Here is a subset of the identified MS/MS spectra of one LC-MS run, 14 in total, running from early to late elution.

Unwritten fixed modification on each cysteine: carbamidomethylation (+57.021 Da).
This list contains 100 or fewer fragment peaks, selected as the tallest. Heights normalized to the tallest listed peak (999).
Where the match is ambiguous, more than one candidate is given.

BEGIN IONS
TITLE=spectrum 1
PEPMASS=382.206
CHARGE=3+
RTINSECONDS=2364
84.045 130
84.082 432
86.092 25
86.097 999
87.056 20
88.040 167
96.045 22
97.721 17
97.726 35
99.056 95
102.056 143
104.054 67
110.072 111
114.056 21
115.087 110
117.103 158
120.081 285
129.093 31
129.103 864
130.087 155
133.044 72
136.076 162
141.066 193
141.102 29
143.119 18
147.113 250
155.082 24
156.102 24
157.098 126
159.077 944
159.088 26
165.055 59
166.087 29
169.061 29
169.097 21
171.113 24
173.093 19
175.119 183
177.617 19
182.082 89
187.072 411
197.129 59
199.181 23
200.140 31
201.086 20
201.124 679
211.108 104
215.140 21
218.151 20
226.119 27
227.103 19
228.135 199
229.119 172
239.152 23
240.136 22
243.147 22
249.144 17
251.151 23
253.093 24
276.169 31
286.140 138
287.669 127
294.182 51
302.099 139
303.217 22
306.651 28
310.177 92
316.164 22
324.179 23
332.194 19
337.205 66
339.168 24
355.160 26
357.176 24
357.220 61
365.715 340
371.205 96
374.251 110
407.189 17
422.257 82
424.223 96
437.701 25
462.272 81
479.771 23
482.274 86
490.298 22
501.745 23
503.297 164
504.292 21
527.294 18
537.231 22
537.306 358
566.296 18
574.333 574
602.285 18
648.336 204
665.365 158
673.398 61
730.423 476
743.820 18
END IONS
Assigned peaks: [(175.119, "y1"), (303.217, "y2"), (374.251, "y3"), (503.297, "y4"), (574.333, "y5"), (287.669, "y5++"), (673.398, "y6"), (337.205, "y6++"), (730.423, "y7"), (365.715, "y7++"), (422.257, "y8++"), (479.771, "y9++"), (187.072, "b2"), (302.099, "b3"), (243.147, "y4-H2O++"), (169.061, "b2-H2O"), (88.040, "a1"), (159.077, "a2"), (129.103, "internal GV-CO"), (143.119, "internal IG-CO"), (157.098, "internal GV"), (171.113, "internal IG"), (173.093, "internal AE-CO"), (200.140, "internal AK"), (201.086, "internal AE"), (201.124, "internal DI-CO"), (228.135, "internal GVA"), (229.119, "internal DI"), (286.140, "internal DIG"), (357.176, "internal ADIG"), (84.045, "imm(E-H2O)"), (84.082, "imm(K-NH3)"), (86.097, "imm(L/I)"), (102.056, "imm(E)")]
Proposed peptides:
1) DADIGVAEAKR (0.99)

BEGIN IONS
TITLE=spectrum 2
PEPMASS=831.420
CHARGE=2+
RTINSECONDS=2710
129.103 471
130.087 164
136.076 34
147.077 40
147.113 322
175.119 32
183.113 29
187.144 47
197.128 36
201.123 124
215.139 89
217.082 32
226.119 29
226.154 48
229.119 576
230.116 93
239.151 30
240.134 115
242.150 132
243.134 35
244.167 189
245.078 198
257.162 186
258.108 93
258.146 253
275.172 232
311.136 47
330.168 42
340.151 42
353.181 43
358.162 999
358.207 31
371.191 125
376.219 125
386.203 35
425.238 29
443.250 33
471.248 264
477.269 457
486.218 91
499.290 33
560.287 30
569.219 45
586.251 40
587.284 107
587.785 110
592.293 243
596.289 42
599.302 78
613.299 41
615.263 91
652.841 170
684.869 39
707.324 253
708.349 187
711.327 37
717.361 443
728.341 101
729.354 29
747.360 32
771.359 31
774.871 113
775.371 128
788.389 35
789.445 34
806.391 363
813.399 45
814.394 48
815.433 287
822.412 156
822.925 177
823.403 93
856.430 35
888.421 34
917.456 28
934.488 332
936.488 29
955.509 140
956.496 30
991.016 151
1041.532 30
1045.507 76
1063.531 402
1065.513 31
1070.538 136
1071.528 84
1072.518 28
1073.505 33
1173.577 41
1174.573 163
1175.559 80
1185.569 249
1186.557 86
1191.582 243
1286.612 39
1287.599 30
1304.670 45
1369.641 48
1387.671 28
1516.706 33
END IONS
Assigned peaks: [(147.113, "y1"), (275.172, "y2"), (376.219, "y3"), (477.269, "y4"), (592.293, "y5"), (707.324, "y6"), (806.391, "y7"), (934.488, "y8"), (1063.531, "y9"), (1191.582, "y10"), (596.289, "y10++"), (1304.670, "y11"), (652.841, "y11++"), (717.361, "y12++"), (774.871, "y13++"), (229.119, "b2"), (358.162, "b3"), (471.248, "b4"), (599.302, "b5"), (728.341, "b6"), (856.430, "b7"), (955.509, "b8"), (1070.538, "b9"), (1185.569, "b10"), (1286.612, "b11"), (1387.671, "b12"), (129.103, "y1-H2O"), (130.087, "y1-NH3"), (257.162, "y2-H2O"), (258.146, "y2-NH3"), (358.207, "y3-H2O"), (788.389, "y7-H2O"), (917.456, "y8-NH3"), (1045.507, "y9-H2O"), (1173.577, "y10-H2O"), (1174.573, "y10-NH3"), (587.284, "y10-H2O++"), (587.785, "y10-NH3++"), (708.349, "y12-H2O++"), (340.151, "b3-H2O"), (711.327, "b6-NH3"), (1369.641, "b12-H2O"), (201.123, "a2"), (330.168, "a3"), (443.250, "a4"), (822.412, "precursor-H2O++"), (215.139, "internal EL-CO"), (217.082, "internal DT"), (230.116, "internal TQ"), (242.150, "internal LQ"), (243.134, "internal EL"), (245.078, "internal DE"), (258.108, "internal QE"), (353.181, "internal ELQ-H2O"), (371.191, "internal ELQ"), (386.203, "internal QEK"), (486.218, "internal DELQ"), (499.290, "internal LQEK"), (775.371, "y13++ isotope")]
Proposed peptides:
1) IDELQEKVDDTTQK (0.99)

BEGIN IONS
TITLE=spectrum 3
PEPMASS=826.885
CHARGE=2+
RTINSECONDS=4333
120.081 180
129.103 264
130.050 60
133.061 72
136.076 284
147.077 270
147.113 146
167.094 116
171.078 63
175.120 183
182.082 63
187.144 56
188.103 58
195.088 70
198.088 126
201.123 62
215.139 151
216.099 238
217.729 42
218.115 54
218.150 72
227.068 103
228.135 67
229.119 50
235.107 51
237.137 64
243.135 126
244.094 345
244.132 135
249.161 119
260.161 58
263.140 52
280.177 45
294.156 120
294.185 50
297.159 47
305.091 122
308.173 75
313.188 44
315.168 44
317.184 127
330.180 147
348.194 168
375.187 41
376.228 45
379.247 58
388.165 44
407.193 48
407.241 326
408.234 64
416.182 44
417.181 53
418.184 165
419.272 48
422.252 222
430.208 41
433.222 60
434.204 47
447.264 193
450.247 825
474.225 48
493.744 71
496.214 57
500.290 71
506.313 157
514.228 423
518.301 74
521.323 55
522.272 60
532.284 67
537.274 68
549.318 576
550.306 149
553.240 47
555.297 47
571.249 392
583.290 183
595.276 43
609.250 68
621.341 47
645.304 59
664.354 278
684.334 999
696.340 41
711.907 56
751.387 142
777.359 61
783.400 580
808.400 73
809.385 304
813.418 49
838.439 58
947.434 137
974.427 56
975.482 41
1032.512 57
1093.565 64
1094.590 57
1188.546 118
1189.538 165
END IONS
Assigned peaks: [(147.113, "y1"), (294.185, "y2"), (408.234, "y3"), (537.274, "y4"), (751.387, "y6"), (838.439, "y7"), (975.482, "y8"), (1032.512, "y9"), (777.359, "y14++"), (129.103, "a2"), (244.132, "a3"), (120.081, "imm(F)")]
Proposed peptides:
1) VGDDSFGHSTIENFK (0.90)

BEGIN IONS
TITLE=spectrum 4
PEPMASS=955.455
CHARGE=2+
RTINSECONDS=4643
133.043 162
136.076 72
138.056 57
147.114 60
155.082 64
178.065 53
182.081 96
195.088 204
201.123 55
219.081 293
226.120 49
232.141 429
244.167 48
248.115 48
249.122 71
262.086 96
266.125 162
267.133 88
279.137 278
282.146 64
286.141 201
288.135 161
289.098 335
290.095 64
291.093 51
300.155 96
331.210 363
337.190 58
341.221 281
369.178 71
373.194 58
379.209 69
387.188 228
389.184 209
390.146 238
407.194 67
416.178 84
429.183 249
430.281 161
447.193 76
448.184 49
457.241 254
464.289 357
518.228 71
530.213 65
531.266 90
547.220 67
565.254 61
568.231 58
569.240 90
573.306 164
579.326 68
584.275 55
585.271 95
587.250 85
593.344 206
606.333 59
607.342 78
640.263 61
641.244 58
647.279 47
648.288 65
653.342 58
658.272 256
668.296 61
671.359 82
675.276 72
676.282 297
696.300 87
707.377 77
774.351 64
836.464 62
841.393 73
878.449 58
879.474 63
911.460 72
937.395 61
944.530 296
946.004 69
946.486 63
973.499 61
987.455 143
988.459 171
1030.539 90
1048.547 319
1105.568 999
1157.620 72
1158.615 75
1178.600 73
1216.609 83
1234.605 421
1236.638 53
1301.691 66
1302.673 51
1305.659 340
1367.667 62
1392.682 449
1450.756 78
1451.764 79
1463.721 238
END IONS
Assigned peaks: [(232.141, "y2"), (331.210, "y3"), (430.281, "y4"), (593.344, "y5"), (836.464, "y8"), (1048.547, "y10"), (1105.568, "y11"), (1234.605, "y12"), (1305.659, "y13"), (1392.682, "y14"), (1463.721, "y15"), (841.393, "y17++"), (300.155, "b3"), (447.193, "b4"), (518.228, "b5"), (1030.539, "y10-H2O"), (1216.609, "y12-H2O"), (282.146, "b3-H2O"), (429.183, "b4-H2O"), (587.250, "b6-H2O"), (201.123, "a2"), (389.184, "internal VAM[Oxidation]A"), (407.194, "internal GSVY"), (136.076, "imm(Y)")]
Proposed peptides:
1) EVAM[Oxidation]ASAEGPDGSVYVVGR (0.99)

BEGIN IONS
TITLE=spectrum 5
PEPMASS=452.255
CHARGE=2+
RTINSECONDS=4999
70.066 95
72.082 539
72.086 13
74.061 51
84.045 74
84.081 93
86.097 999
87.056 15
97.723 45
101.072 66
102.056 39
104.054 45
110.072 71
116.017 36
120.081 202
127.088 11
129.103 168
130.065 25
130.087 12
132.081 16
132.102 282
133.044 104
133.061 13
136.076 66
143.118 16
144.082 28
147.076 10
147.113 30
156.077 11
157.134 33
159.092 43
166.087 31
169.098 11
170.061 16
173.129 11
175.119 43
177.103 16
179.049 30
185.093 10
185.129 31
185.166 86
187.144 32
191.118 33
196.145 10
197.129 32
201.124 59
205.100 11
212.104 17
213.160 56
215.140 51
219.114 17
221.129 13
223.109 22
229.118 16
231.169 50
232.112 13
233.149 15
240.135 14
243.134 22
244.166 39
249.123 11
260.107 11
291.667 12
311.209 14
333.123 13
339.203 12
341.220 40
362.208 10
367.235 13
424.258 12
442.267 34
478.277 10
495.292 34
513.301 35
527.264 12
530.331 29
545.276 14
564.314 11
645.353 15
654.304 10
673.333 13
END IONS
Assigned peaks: [(132.102, "y1"), (231.169, "y2"), (213.160, "b2"), (341.220, "b3"), (442.267, "b4"), (513.301, "b5"), (673.333, "b6"), (545.276, "y5-H2O"), (424.258, "b4-H2O"), (495.292, "b5-H2O"), (185.166, "a2"), (232.112, "internal CV-CO"), (260.107, "internal CV"), (333.123, "internal TAC"), (72.082, "imm(V)"), (74.061, "imm(T)"), (84.045, "imm(Q-NH3)"), (86.097, "imm(L/I)"), (101.072, "imm(Q)"), (133.044, "imm(C(cam))")]
Proposed peptides:
1) LVQTACVL (0.98)

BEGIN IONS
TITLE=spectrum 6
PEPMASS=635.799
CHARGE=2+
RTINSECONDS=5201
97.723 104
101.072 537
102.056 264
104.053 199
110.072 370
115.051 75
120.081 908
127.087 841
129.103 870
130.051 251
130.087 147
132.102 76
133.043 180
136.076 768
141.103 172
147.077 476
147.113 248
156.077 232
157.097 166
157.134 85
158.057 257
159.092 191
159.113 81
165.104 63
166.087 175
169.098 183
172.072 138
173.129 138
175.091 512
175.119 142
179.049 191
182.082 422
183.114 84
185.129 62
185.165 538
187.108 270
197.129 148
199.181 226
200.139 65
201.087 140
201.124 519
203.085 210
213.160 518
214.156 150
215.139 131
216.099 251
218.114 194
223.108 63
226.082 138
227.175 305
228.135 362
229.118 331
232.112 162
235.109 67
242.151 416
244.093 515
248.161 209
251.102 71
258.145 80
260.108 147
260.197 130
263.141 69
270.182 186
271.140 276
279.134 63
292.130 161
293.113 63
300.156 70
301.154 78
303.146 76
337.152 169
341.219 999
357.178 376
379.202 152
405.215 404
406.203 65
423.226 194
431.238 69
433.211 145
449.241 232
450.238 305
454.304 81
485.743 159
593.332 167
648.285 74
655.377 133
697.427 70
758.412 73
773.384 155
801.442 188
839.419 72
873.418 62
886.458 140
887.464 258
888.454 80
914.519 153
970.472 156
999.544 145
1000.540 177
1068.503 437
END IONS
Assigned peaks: [(147.113, "y1"), (248.161, "y2"), (379.202, "y3"), (450.238, "y4"), (1068.503, "y10"), (203.085, "b2"), (260.108, "b3"), (129.103, "y1-H2O"), (130.087, "y1-NH3"), (433.211, "y4-NH3"), (175.091, "a2"), (232.112, "a3"), (102.056, "imm(E)"), (104.053, "imm(M)"), (120.081, "imm(F)")]
Proposed peptides:
1) AMGGDEFIAMTK (0.99)

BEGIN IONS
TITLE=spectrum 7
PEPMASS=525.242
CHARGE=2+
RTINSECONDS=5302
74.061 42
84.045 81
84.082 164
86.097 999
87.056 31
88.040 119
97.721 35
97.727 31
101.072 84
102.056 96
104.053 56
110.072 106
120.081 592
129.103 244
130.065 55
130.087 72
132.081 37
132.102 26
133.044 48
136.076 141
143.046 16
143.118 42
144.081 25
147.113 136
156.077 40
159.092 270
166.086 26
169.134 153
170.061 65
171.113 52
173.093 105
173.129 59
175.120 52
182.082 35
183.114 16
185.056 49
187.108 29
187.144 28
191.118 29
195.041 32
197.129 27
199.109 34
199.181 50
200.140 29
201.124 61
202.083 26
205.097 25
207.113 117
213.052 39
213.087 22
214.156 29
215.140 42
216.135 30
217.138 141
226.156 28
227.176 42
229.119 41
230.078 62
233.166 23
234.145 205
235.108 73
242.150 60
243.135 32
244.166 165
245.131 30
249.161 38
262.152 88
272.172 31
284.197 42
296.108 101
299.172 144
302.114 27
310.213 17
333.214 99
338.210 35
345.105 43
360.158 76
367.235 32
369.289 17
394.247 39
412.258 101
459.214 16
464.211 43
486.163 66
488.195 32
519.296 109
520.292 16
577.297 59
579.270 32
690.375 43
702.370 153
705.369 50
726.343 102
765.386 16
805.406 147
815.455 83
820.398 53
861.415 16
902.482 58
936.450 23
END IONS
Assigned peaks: [(147.113, "y1"), (234.145, "y2"), (333.214, "y3"), (519.296, "y4"), (705.369, "y5"), (820.398, "y6"), (230.078, "b2"), (345.105, "b3"), (129.103, "y1-H2O"), (130.087, "y1-NH3"), (216.135, "y2-H2O"), (459.214, "y7-NH3++"), (213.052, "b2-NH3"), (88.040, "a1"), (202.083, "a2"), (84.082, "imm(K-NH3)"), (87.056, "imm(N)"), (159.092, "imm(W)")]
Proposed peptides:
1) DNDWWVSK (0.99)

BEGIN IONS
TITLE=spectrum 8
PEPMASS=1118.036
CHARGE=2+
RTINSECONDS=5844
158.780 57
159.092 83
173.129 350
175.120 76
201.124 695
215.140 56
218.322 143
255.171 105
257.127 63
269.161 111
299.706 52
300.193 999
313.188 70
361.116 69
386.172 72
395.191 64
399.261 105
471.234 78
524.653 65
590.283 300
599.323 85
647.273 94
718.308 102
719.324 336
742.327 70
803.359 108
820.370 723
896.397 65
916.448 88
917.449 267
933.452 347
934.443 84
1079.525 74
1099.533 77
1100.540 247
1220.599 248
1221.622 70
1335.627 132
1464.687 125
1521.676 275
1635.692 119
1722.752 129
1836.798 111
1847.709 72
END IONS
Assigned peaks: [(590.283, "y5"), (719.324, "y6"), (820.370, "y7"), (933.452, "y8"), (1335.627, "y11"), (1521.676, "y13"), (1722.752, "y15"), (1836.798, "y16"), (201.124, "b2"), (300.193, "b3"), (399.261, "b4"), (173.129, "a2"), (215.140, "internal IT"), (313.188, "internal VVN"), (159.092, "imm(W)")]
Proposed peptides:
1) SLVVNSNGEDTWITENDDVK (0.99)

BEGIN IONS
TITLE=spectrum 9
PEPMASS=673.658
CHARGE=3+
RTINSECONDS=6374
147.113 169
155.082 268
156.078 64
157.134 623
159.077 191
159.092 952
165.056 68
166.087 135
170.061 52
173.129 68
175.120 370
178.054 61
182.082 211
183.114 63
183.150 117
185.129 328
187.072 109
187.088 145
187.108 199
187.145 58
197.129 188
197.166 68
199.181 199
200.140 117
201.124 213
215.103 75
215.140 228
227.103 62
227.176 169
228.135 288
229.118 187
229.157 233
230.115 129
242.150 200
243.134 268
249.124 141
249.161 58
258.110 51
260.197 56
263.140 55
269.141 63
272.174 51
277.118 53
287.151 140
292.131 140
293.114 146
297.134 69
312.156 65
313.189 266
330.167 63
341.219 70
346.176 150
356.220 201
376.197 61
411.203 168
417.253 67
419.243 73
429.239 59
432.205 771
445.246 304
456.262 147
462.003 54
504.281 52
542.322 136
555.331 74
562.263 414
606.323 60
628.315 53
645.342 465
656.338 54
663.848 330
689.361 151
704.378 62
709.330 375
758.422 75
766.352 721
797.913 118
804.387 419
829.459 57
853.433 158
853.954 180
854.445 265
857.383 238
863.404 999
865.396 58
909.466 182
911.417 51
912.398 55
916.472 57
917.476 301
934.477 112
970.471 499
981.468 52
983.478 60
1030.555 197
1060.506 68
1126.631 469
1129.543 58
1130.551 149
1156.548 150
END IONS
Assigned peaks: [(175.120, "y1"), (376.197, "y3"), (562.263, "y5"), (709.330, "y6"), (766.352, "y7"), (863.404, "y8"), (432.205, "y8++"), (229.118, "b2"), (857.383, "b7"), (970.471, "b8"), (1156.548, "b9"), (201.124, "a2"), (159.092, "imm(W)")]
Proposed peptides:
1) LDNTEHFLWPGFGENSR (0.98)

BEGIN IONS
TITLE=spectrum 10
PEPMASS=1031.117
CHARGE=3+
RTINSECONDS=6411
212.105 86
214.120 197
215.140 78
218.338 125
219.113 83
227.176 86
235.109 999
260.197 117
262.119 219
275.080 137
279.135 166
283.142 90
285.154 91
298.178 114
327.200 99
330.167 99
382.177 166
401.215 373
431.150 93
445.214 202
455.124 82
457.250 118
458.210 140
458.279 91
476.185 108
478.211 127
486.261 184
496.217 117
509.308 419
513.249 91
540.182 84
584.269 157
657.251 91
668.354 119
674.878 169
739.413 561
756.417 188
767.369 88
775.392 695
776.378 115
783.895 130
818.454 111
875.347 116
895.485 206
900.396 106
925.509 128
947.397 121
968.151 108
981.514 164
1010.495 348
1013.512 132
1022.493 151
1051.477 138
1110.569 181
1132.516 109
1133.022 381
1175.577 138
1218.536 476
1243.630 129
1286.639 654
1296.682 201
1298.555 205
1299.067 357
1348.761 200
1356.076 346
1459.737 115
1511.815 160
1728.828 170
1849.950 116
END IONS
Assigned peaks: [(509.308, "y4"), (895.485, "y8"), (1348.761, "y12"), (674.878, "y12++"), (1511.815, "y13"), (756.417, "y13++"), (1132.516, "y19++"), (1218.536, "y21++"), (1298.555, "y22++"), (235.109, "b2"), (382.177, "b3"), (496.217, "b4"), (478.211, "b4-H2O"), (330.167, "internal TLD"), (1299.067, "y22++ isotope")]
Proposed peptides:
1) SFFNCGDYDDEDDYPDLKGTLDAYKK (0.90)

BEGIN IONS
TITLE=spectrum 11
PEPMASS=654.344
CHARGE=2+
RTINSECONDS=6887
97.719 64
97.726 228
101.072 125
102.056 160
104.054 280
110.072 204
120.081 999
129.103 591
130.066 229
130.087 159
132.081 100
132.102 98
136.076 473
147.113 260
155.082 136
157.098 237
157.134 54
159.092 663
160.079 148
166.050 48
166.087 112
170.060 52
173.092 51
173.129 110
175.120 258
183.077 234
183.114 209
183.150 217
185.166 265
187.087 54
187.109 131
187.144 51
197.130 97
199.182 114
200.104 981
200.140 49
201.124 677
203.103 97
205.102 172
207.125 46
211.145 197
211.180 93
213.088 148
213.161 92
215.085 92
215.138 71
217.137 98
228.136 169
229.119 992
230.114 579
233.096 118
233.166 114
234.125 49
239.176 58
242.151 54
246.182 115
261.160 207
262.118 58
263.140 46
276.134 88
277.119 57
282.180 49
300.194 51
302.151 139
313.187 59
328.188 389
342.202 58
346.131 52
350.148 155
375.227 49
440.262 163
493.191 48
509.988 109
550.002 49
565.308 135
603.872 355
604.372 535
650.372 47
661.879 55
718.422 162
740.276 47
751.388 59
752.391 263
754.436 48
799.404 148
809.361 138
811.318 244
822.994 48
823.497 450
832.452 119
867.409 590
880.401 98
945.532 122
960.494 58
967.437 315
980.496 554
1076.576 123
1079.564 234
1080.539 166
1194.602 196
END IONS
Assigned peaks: [(147.113, "y1"), (246.182, "y2"), (375.227, "y3"), (752.391, "y6"), (867.409, "y7"), (980.496, "y8"), (1079.564, "y9"), (1194.602, "y10"), (229.119, "b2"), (328.188, "b3"), (129.103, "y1-H2O"), (130.087, "y1-NH3"), (201.124, "a2"), (300.194, "a3"), (493.191, "internal DTFE"), (102.056, "imm(E)"), (120.081, "imm(F)")]
Proposed peptides:
1) LDVLDTFEEVK (0.99)

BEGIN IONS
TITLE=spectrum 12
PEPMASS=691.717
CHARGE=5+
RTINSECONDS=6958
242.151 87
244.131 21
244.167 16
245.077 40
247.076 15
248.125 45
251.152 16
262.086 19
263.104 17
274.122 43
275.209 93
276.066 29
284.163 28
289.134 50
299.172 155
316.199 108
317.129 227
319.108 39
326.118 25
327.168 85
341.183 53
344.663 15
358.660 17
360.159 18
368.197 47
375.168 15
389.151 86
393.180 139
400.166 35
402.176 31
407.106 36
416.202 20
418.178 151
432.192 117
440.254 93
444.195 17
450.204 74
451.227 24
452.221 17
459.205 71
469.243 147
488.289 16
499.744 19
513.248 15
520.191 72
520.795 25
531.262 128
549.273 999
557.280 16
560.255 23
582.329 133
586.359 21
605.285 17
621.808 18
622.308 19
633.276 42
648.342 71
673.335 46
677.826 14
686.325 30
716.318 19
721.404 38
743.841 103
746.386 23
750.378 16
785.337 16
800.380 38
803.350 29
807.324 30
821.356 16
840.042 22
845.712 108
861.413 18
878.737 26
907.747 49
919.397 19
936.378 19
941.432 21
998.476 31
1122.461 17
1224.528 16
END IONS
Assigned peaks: [(275.209, "y2"), (586.359, "y5"), (746.386, "y6"), (861.413, "y7"), (998.476, "y8"), (499.744, "y8++"), (621.808, "y10++"), (686.325, "y11++"), (743.841, "y12++"), (800.380, "y13++"), (845.712, "y21+++"), (878.737, "y22+++"), (907.747, "y23+++"), (941.432, "y24+++"), (274.122, "b2"), (389.151, "b3"), (520.191, "b4"), (633.276, "b5"), (821.356, "b7"), (716.318, "b6-H2O"), (803.350, "b7-H2O"), (919.397, "b16-H2O++"), (605.285, "a5"), (622.308, "y10++ isotope")]
Proposed peptides:
1) LCDMLTSVGDRFSEDEIDEMLHDCPVDKK (0.99)

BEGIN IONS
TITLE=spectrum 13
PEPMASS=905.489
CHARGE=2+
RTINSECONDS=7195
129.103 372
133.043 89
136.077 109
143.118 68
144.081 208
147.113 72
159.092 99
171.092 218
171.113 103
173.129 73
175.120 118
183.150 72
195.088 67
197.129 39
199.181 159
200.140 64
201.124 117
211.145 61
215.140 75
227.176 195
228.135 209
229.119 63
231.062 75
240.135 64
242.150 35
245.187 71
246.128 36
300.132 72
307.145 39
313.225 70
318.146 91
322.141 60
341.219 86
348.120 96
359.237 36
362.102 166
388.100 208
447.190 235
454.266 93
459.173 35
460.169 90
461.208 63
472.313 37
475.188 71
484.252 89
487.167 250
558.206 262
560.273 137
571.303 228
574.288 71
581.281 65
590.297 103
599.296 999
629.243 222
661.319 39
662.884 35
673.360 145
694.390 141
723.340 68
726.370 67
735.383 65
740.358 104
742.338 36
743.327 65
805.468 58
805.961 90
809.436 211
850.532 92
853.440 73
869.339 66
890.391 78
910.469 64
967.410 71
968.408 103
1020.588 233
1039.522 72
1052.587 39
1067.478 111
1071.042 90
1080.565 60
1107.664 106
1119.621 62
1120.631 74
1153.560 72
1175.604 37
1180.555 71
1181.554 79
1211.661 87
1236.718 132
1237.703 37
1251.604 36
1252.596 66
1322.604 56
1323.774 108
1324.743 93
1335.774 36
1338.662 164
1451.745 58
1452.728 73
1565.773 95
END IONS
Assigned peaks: [(175.120, "y1"), (359.237, "y3"), (850.532, "y8"), (1107.664, "y11"), (1236.718, "y12"), (1335.774, "y13"), (362.102, "b3"), (475.188, "b4"), (1338.662, "b13"), (1451.745, "b14"), (726.370, "b14++"), (809.436, "b16-H2O++"), (447.190, "a4")]
Proposed peptides:
1) MDDIVEGTVGALHILAR (0.90)

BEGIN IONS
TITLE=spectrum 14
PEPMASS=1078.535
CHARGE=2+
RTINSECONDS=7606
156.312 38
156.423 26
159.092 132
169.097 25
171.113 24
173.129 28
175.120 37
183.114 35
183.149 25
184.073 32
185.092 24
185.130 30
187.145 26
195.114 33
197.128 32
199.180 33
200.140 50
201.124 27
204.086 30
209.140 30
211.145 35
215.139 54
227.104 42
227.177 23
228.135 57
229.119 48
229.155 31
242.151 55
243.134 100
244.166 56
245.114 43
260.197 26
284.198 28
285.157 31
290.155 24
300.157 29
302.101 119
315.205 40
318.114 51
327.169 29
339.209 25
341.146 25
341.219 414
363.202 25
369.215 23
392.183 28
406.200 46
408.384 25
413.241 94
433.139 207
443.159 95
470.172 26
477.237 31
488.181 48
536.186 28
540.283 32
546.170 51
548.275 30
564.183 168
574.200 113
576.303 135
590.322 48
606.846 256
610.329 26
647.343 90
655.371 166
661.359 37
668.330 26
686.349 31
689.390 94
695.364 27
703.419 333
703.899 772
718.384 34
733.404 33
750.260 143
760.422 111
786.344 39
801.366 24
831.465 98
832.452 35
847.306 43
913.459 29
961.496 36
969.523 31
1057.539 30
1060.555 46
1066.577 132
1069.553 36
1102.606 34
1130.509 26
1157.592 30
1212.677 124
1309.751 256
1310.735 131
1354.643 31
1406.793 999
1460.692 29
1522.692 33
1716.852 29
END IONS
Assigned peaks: [(244.166, "y2"), (341.219, "y3"), (703.419, "y7"), (1212.677, "y12"), (606.846, "y12++"), (1309.751, "y13"), (655.371, "y13++"), (1406.793, "y14"), (703.899, "y14++"), (302.101, "b3"), (433.139, "b4"), (564.183, "b5"), (750.260, "b6"), (847.306, "b7"), (546.170, "b5-H2O"), (536.186, "a5"), (169.097, "internal PA"), (183.149, "internal PI-CO"), (185.130, "internal IA"), (195.114, "internal PP"), (211.145, "internal PI"), (318.114, "internal GEM"), (363.202, "internal PPPA"), (159.092, "imm(W)")]
Proposed peptides:
1) DGEMMWPPPPIAMPPPAPPK (0.90)

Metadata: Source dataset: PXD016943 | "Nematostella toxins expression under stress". organism=Nematostella vectensis. The sample: material: whole polyps (3 females pooled); strain: North Carolina population; treatment: control (20 °C, normal conditions). Cleavage enzyme: trypsin. The instrument in this experiment was Q Exactive; ions were fragmented by HCD.